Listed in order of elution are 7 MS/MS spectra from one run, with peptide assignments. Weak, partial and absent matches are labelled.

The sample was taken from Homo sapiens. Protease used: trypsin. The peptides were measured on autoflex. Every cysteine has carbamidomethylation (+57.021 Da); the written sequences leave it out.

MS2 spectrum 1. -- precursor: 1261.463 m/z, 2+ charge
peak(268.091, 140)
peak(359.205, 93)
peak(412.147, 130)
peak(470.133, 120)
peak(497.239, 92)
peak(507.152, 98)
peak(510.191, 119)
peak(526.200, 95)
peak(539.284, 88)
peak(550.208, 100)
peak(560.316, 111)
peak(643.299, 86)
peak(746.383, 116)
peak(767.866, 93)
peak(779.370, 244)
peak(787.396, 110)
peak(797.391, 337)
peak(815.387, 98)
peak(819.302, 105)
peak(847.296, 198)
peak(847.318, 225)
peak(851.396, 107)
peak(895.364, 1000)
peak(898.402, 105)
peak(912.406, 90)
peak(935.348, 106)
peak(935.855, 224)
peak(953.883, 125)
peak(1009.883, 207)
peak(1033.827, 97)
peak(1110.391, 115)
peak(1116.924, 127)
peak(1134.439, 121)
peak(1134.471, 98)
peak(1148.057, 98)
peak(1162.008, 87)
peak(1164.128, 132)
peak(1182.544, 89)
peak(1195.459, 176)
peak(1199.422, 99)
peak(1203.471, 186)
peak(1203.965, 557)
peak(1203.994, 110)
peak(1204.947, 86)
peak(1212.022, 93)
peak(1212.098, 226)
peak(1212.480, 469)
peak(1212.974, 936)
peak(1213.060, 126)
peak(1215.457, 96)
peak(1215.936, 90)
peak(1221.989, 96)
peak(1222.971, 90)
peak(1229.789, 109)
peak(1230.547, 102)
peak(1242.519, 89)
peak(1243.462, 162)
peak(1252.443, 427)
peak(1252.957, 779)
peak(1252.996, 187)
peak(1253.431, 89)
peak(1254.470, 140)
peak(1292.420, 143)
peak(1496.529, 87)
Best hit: ECSEFGHSDTCWMPGQSS[Phospho]PSR
Reliability: 80%
Also possible: ECSEFGHSDTCWMPGQSSPS[Phospho]R - 5%
The doubt is over which residue is modified.
Peak identities for the leading candidate:
359.205	y3
526.200	y4
797.391	y8-H3PO4
819.302	a7
847.296	b7
895.364	y8
935.348	y16^2
935.855	y16^2 isotope
1116.924	y19^2
1195.459	y10-NH3
1212.480	y10
1252.443	precursor-H2O^2
1252.957	precursor-NH3^2
1292.420	b11-H2O
1496.529	b12

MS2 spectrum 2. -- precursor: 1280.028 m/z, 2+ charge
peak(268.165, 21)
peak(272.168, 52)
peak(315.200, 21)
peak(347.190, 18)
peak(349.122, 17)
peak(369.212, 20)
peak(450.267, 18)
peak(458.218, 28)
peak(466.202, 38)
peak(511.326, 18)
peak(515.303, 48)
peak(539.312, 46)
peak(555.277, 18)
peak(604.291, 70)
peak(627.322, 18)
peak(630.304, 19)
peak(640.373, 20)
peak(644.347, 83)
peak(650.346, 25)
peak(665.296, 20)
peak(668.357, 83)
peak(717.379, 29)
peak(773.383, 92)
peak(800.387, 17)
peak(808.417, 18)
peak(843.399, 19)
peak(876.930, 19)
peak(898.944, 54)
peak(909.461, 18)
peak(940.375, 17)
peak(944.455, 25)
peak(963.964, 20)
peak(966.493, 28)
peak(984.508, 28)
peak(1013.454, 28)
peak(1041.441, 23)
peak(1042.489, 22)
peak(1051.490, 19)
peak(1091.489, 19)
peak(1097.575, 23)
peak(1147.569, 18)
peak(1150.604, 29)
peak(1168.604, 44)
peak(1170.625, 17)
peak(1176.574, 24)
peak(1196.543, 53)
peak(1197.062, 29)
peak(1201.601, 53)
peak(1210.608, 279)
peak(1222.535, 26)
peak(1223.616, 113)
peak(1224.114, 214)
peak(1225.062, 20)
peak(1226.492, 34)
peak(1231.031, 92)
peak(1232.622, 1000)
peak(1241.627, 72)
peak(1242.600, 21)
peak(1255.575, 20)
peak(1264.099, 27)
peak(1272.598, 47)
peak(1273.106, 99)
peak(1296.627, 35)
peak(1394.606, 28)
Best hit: VHNDAQSFDY[Phospho]DHDAFLGAEEAK
Reliability: 35%
Also possible: VHNDAQS[Phospho]FDYDHDAFLGAEEAK - 20%
The doubt is over which residue is modified.
Peak identities for the leading candidate:
347.190	y3
458.218	y4-H2O
466.202	b4
604.291	y6
665.296	b6
717.379	y7
1231.031	precursor-H3PO4^2

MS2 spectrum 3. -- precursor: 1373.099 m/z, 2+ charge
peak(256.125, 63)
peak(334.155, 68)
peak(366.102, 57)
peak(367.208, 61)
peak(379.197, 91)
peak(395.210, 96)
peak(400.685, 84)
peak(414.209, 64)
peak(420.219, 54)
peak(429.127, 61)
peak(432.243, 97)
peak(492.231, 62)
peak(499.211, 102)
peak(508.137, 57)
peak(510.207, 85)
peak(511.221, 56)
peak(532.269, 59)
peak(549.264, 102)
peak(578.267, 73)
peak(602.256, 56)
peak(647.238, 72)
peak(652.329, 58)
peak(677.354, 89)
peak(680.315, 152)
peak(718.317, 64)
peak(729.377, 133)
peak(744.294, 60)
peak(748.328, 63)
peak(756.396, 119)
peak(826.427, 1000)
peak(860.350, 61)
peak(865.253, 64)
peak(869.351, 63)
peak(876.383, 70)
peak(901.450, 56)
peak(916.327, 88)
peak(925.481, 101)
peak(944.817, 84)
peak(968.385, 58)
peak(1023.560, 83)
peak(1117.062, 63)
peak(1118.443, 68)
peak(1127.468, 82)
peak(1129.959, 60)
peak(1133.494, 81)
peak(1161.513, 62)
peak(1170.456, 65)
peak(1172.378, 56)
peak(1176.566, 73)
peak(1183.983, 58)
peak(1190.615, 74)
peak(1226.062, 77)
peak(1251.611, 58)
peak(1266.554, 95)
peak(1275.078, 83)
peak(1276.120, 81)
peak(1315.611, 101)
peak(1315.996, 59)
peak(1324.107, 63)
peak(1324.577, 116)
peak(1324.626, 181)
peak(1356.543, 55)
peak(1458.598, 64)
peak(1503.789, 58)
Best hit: T[Phospho]PTPST[Phospho]PGDTQPNTPAPVPPAEDGIK
Reliability: 40%
Also possible: T[Phospho]PTPS[Phospho]TPGDTQPNTPAPVPPAEDGIK - 20%; T[Phospho]PT[Phospho]PSTPGDTQPNTPAPVPPAEDGIK - 10%; T[Phospho]PTPSTPGDTQPNT[Phospho]PAPVPPAEDGIK - 5%
The doubt is over which residue is modified.
Peak identities for the leading candidate:
379.197	b4-H3PO4
432.243	y4
499.211	internal PGDTQ
647.238	b6-H3PO4
729.377	y7
744.294	b7-H3PO4
826.427	y8
916.327	b9-H3PO4
925.481	y9
1324.107	precursor-H3PO4^2
1356.543	b13-H3PO4

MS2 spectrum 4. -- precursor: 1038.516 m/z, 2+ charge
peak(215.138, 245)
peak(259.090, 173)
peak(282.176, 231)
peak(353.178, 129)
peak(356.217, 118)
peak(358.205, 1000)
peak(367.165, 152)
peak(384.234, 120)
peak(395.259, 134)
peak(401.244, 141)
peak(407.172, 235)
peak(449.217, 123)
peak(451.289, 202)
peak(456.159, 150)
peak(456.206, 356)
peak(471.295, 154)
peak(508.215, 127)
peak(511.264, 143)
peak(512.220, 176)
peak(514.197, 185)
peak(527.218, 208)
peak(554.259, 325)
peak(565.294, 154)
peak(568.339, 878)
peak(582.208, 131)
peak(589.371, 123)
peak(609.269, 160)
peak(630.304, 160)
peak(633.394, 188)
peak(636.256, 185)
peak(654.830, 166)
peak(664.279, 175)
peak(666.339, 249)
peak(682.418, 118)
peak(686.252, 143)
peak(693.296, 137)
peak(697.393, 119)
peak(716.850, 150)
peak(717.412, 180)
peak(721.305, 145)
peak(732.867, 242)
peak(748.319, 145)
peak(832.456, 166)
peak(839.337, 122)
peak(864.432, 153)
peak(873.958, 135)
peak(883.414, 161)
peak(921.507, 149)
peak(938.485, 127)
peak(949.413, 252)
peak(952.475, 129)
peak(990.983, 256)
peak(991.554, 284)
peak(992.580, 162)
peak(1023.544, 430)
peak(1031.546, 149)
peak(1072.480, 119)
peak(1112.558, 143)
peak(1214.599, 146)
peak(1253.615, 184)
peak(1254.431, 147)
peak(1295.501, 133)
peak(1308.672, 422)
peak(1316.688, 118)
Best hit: TLVLSSS[Phospho]PTSPTQEPLPGGK
Reliability: 65%
Also possible: TLVLS[Phospho]SSPTSPTQEPLPGGK - 15%; TLVLSS[Phospho]SPTSPTQEPLPGGK - 10%
The doubt is over which residue is modified.
Peak identities for the leading candidate:
215.138	b2
358.205	y4
456.206	internal PTQE
471.295	y5
568.339	y6
654.830	y13^2
666.339	internal PTQEPL
697.393	y7
732.867	y15-H3PO4^2
1023.544	y10
1308.672	y13

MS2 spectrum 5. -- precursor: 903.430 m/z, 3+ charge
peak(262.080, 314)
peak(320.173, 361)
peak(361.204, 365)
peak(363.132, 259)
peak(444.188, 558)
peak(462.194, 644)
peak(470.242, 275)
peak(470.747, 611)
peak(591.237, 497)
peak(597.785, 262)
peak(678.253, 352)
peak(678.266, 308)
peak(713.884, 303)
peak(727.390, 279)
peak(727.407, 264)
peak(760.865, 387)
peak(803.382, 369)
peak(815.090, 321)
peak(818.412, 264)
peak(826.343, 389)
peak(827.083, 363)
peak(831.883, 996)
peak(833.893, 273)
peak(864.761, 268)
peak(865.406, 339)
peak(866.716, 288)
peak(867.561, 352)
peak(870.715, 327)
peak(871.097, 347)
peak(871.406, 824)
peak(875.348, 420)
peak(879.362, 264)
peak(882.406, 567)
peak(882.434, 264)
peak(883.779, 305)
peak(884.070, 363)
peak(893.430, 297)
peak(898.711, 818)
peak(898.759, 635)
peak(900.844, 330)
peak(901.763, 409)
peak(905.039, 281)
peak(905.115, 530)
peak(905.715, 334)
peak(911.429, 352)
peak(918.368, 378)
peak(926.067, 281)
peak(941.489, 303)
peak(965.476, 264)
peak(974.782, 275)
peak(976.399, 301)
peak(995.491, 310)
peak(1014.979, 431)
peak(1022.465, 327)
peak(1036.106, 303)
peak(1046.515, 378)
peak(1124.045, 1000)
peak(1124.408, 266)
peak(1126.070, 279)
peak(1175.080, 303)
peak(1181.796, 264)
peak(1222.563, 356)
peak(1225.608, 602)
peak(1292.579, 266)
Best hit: NM[Oxidation]TVEQLLTGSPTS[Phospho]PTVEPEKPTR
Reliability: 45%
Also possible: NM[Oxidation]TVEQLLTGS[Phospho]PTSPTVEPEKPTR - 15%; NM[Oxidation]TVEQLLTGSPTSPT[Phospho]VEPEKPTR - 15%; NM[Oxidation]TVEQLLTGSPT[Phospho]SPTVEPEKPTR - 5%
The doubt is over which residue is modified.
Peak identities for the leading candidate:
262.080	b2
363.132	b3
444.188	b4-H2O
462.194	b4
591.237	b5
727.407	y6
803.382	y14^2
831.883	y15^2
882.406	y16^2
995.491	y18^2
1046.515	b9
1124.045	y20^2

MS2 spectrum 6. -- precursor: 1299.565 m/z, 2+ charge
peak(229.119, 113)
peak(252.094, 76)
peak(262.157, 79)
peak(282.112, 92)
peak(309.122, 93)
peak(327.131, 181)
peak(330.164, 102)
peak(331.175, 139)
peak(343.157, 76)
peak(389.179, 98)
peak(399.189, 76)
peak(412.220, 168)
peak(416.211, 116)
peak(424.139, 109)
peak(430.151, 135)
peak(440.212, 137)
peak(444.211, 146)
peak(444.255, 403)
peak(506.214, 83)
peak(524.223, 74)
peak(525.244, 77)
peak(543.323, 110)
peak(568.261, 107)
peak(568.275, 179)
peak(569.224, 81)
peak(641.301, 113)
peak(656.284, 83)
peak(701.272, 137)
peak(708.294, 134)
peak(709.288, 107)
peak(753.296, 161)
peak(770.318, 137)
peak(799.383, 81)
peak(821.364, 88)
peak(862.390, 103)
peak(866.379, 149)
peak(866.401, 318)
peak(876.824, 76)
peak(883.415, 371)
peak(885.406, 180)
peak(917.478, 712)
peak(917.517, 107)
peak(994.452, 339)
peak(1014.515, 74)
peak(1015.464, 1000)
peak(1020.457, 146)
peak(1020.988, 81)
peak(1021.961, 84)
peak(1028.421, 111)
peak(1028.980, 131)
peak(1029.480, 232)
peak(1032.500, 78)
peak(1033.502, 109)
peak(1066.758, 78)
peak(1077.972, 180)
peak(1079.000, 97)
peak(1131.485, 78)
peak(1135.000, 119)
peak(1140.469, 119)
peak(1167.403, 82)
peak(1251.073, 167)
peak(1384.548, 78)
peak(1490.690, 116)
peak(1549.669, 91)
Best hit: TDLNPDNLQGGDDLDPNYVLS[Phospho]SR
Reliability: 65%
Also possible: TDLNPDNLQGGDDLDPNYVLSS[Phospho]R - 25%
The doubt is over which residue is modified.
Peak identities for the leading candidate:
229.119	internal DL
327.131	internal NPD
330.164	b3
331.175	y3-H3PO4
416.211	a4
440.212	internal DLNP
444.211	b4
444.255	y4-H3PO4
524.223	y4-H2O
543.323	y5-H3PO4
568.275	internal PDNLQ
641.301	y5
656.284	b6
753.296	b7-NH3
770.318	b7
866.379	b8-NH3
883.415	b8
917.478	y8-H3PO4
994.452	b9-NH3
1015.464	y8
1020.457	y18-H2O^2
1028.980	y19-H3PO4^2
1029.480	y19-H3PO4^2 isotope
1032.500	y9-H3PO4
1077.972	y19^2
1135.000	y20^2

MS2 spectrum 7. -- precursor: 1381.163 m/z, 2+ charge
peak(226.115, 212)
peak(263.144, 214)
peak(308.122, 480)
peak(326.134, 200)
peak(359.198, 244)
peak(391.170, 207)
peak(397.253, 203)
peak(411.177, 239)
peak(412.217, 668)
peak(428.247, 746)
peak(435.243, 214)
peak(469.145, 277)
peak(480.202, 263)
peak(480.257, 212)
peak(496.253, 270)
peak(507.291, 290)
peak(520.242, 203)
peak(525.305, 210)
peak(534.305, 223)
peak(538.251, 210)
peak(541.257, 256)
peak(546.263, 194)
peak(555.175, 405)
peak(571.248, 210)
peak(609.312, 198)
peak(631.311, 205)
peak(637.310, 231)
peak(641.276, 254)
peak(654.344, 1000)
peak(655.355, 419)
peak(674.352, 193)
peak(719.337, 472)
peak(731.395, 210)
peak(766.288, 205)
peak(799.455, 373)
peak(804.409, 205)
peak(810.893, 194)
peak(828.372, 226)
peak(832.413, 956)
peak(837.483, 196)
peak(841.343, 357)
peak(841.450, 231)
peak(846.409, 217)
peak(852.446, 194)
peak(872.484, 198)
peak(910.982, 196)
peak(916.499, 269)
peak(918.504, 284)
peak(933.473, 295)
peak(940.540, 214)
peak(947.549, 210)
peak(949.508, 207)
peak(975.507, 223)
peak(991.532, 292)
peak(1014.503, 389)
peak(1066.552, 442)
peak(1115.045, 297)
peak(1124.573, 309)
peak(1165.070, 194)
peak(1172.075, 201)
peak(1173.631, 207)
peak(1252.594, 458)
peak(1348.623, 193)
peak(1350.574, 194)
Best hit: SGYIPSNILEPLQPGT[Phospho]PGTQGQSPSR
Reliability: 55%
Peak identities:
308.122	b3
359.198	y3
631.311	y6
719.337	b7
832.413	b8
1014.503	y10